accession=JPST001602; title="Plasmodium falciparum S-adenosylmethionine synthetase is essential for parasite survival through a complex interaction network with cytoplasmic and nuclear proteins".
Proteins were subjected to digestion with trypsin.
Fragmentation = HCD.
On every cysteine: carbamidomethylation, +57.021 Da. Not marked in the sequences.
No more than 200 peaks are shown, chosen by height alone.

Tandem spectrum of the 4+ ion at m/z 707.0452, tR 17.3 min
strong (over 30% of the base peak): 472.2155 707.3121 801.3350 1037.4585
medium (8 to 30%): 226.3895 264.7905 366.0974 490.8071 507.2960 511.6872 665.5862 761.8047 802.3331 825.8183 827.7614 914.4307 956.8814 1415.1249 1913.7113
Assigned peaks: 472.2155 (b4), 507.2960 (y4), 801.3350 (b7), 802.3331 (b7 isotope), 825.8183 (y14-18^2+), 914.4307 (b8), 1037.4585 (y9)
Suggested sequence: KNNDVDDINEEEDEEGNDEDTMKK [tentative]